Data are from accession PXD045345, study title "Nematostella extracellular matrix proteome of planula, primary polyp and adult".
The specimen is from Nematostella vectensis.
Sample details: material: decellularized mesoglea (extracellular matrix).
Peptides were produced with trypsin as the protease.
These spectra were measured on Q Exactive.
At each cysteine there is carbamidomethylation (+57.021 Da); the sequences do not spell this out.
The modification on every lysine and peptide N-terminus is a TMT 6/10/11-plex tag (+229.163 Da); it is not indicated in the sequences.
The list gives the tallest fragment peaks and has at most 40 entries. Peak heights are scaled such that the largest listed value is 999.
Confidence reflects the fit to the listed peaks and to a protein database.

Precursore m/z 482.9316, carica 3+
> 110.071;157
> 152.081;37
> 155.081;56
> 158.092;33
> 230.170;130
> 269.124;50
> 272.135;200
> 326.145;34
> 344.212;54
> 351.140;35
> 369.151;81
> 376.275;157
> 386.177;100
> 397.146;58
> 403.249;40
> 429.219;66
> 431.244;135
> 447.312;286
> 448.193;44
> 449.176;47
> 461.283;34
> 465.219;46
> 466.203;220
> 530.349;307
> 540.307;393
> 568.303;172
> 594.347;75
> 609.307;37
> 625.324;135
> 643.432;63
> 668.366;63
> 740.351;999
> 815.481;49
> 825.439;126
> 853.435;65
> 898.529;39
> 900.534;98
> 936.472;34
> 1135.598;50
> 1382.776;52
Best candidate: NSHGDIM(ox)AK, probability 99%
Chemical formula: C55[13C]8H105N15[15N]2O19S | Calculated monoisotopic mass: 1445.7702 Da | Precursor mass error: +1.9 ppm | Share of listed intensity explained: 71% | Bonds covered: 8 of 8 | Measured neutral mass: 1445.773 Da
Fragment annotation: 376.28: y1 +K | 447.31: y2 +A | 594.35: y3 +M(ox) | 344.21: b1 +N | 431.24: b2 +S | 568.30: b3 +H | 625.32: b4 +G | 740.35: b5 +D | 853.44: b6 +I | 530.35: y3-CH4SO | 643.43: y4-CH4SO | 815.48: y6-CH4SO | 936.47: b7-CH4SO | 403.25: a2 | 540.31: a3 | 825.44: a6 | 397.15: internal SHGD | 110.07: Imm-H | 230.17: whole tag